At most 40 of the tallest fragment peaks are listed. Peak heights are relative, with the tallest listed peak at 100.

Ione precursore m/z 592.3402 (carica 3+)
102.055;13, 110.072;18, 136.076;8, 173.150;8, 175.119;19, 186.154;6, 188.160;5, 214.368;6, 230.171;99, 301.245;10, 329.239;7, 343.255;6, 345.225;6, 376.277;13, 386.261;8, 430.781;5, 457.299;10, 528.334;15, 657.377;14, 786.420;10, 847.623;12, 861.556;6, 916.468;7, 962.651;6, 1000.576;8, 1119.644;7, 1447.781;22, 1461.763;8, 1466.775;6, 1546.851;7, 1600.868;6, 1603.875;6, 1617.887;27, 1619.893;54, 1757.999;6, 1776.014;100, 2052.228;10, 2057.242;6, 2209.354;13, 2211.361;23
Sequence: [+229.1629]-VGAAEEELQK[+229.1629]SR
Match confidence: secure, 99%
Alternatives: n/a
Mods: a TMT 6/10/11-plex tag on the N-terminus and a TMT 6/10/11-plex tag on K10
Molecular formula: C70[13C]8H133N19[15N]2O25
Calculated monoisotopic mass: 1773.9991 Da
Mass error: -0.2 ppm
Matched intensity: 33%
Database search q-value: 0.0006
Source protein: Ribosome-binding protein 1 (RRBP1, Q9P2E9)
Protein positions: 1160-1171
Neutral mass: 1773.999 Da
Order not shown by the fragments: L8-S11
Fragment matches:
102.055;13 (Imm-E), 110.072;18 (n/a), 136.076;8 (n/a), 173.150;8 (n/a), 175.119;19 (y1), 186.154;6 (n/a), 188.160;5 (n/a), 214.368;6 (n/a), 230.171;99 (whole tag), 301.245;10 (a1), 329.239;7 (b1), 343.255;6 (n/a), 345.225;6 (n/a), 376.277;13 (n/a), 386.261;8 (b2), 430.781;5 (y5^2+), 457.299;10 (b3), 528.334;15 (b4), 657.377;14 (b5), 786.420;10 (b6), 847.623;12 (n/a), 861.556;6 (n/a), 916.468;7 (n/a), 962.651;6 (n/a), 1000.576;8 (n/a), 1119.644;7 (n/a), 1447.781;22 (n/a), 1461.763;8 (n/a), 1466.775;6 (n/a), 1546.851;7 (n/a), 1600.868;6 (n/a), 1603.875;6 (n/a), 1617.887;27 (n/a), 1619.893;54 (n/a), 1757.999;6 (n/a), 1776.014;100 (n/a), 2052.228;10 (n/a), 2057.242;6 (n/a), 2209.354;13 (n/a), 2211.361;23 (n/a)

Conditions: Sample origin: Homo sapiens. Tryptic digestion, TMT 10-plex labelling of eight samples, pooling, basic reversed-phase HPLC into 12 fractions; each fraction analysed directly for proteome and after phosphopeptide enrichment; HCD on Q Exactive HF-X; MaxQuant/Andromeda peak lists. Sample conditions: strain: iPSC line with NKX2-1 GFP and SFTPC tdTomato reporters; material: iPSC-derived alveolar epithelial type 2 cells; genotype: doxycycline-inducible KRAS G12D in AAVS1; extract: whole proteome; tmt mix: doxycycline vs vehicle. The proteins had been digested by trypsin. The peptides were measured on Q Exactive HF-X. These are deconvoluted peaks, so an ion of higher charge, the precursor included, can appear at its 1+ m/z.